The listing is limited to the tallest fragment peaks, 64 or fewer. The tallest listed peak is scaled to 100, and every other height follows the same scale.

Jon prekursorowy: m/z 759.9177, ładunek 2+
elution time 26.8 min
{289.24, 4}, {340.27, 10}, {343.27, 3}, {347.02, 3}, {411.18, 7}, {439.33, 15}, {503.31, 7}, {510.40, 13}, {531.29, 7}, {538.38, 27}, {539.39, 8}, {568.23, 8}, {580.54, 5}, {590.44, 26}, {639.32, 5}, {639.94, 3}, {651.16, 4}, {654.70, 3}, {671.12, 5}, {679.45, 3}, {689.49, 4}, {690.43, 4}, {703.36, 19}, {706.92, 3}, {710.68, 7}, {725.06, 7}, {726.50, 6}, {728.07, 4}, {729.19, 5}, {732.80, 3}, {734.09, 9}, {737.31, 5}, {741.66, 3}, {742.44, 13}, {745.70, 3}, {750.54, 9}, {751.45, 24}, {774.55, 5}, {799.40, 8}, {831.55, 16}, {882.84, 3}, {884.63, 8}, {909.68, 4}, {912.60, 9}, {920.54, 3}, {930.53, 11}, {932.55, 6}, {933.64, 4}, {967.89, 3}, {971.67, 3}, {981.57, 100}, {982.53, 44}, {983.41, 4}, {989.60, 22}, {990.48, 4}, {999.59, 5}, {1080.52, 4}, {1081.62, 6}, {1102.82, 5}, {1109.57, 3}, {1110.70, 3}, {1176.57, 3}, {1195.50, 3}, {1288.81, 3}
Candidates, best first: {"VPELVPSASAPGAPAR": "99%"}
Calculated monoisotopic mass: 1517.8202 Da
Matched intensity: 40%
Backbone bonds with an ion: 7 of 15
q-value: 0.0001
From protein: GTP 3',8-cyclase (moaA, A0AAC9QUP3)
Marked peaks:
  981.57 y11
  982.53 y11 M+1
  538.38 b5
  439.33 b4
  510.40 a5
  539.39 b5 M+1
  568.23 y6
  884.63 y10
  726.50 y8
  639.32 y7
  343.27 y3

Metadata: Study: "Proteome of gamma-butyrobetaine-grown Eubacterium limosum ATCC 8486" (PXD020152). The sample originates from Eubacterium limosum. Sample details: strain: ATCC 8486; genome: CP019962.1; material: cells; treatment: gamma-butyrobetaine as growth substrate; dose: 50 mM; medium: defined anaerobic low salt medium. Cleavage enzyme: trypsin. Instrument | Orbitrap Fusion. MS2 resolution: low (0.5 m/z tolerance).